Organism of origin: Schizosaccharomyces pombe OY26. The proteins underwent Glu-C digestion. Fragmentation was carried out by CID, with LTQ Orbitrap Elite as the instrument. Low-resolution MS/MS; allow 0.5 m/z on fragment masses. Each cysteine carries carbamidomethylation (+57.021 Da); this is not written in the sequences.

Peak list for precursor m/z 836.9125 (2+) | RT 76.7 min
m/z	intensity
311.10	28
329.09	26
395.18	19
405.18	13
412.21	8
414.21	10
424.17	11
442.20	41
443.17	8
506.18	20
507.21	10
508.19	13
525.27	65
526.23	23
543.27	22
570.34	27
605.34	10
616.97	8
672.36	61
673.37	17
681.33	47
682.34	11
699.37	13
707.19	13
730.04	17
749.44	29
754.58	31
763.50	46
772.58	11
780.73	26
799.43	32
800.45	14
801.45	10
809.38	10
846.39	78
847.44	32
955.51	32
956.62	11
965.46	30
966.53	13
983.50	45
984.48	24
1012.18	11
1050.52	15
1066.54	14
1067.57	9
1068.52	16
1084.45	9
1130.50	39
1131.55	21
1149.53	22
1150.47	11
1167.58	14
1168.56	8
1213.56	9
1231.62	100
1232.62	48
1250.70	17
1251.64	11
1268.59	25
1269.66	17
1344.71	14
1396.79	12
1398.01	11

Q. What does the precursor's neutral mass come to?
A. A neutral mass of 1671.810 Da follows from (m/z − 1.00728) × 2.

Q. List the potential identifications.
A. (+42.01)-ATNITFHPGSVTKEE
Estimated probability: 99%

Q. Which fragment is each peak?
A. 311.10 b3-H2O, 329.09 b3, 405.18 y3, 414.21 a4, 424.17 b4-H2O, 442.20 b4, 443.17 b4 13C, 506.18 y4, 525.27 b5-H2O, 543.27 b5, 605.34 y5, 672.36 b6-H2O, 730.04 y13^2, 749.44 y7, 763.50 b14^2, 809.38 b7-H2O, 846.39 y8, 847.44 y8 13C, 965.46 y9-H2O, 966.53 y9-H2O 13C, 983.50 y9, 984.48 y9 13C, 1050.52 b10-H2O, 1068.52 b10, 1130.50 y10, 1131.55 y10 13C, 1149.53 b11-H2O, 1150.47 b11-H2O 13C, 1167.58 b11, 1168.56 b11 13C, 1213.56 y11-H2O, 1231.62 y11, 1232.62 y11 13C, 1268.59 b12, 1269.66 b12 13C, 1344.71 y12, 1396.79 b13

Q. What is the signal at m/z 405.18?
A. m/z: 405.18 | Ion: y3 | Description: the last 3 residues (KEE), charge 1+

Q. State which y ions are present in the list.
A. y3, y4, y5, y7, y8, y9, y10, y11, y12 and y13.

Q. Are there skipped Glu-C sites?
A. Missed cleavages: 1; C-terminal to E14.